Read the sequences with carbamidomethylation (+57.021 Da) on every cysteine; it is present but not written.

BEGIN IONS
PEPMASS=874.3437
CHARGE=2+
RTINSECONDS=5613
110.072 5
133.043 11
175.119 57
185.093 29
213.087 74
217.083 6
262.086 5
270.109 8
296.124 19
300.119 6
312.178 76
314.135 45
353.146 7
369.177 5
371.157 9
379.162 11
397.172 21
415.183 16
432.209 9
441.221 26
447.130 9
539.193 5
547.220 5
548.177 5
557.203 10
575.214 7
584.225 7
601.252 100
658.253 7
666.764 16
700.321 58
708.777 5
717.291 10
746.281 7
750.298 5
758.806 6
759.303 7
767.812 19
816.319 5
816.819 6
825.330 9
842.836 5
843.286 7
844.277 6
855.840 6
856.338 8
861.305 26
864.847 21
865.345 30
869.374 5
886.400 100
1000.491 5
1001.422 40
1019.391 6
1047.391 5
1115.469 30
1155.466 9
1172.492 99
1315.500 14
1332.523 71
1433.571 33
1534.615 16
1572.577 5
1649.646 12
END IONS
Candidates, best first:
* PDTTCGNDWVCEHR via the M+1 peak - 0.90
Chemical formula: C70H103N23O26S2 | Theoretical neutral mass: 1745.6886 Da | Observed mass: 1746.673 Da (M+1 peak) | Stretches of unproven order: none
Fragment assignments: imm. H at 110.072 | imm. C(cam) at 133.043 | y1 at 175.119 | a2 at 185.093 | b2 at 213.087 | int DT at 217.083 | int TC at 262.086 | b3-H2O at 296.124 | y2 at 312.178 | b3 at 314.135 | b4-H2O at 397.172 | b4 at 415.183 | y3 at 441.221 | int CGND at 447.130 | a5 at 547.220 | b5-H2O at 557.203 | b5 at 575.214 | y4-NH3 at 584.225 | y4 at 601.252 | y10-NH3^2 at 658.253 | y10^2 at 666.764 | y5 at 700.321 | y11-NH3^2 at 708.777 | y11^2 at 717.291 | b7 at 746.281 | y12-H2O^2 at 758.806 | y12-NH3^2 at 759.303 | y12^2 at 767.812 | y13-H2O^2 at 816.319 | y13-NH3^2 at 816.819 | y13^2 at 825.330 | b8-NH3 at 844.277 | b8 at 861.305 | p-H2O^2 at 864.847 | p-NH3^2 at 865.345 | y6-NH3 at 869.374 | y6 at 886.400 | y7 at 1001.422 | a9 at 1019.391 | b9 at 1047.391 | y8 at 1115.469 | y9-NH3 at 1155.466 | y9 at 1172.492 | y10-NH3 at 1315.500 | y10 at 1332.523 | y11 at 1433.571 | y12 at 1534.615 | b13 at 1572.577 | y13 at 1649.646

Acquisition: The origin of the sample is Homo sapiens. Experimental condition: material: stimulated saliva; extract: LysC and trypsin digest; method: nano-LC C18 reversed phase, Q Exactive HF, top12 DDA HCD. Fragmented by HCD.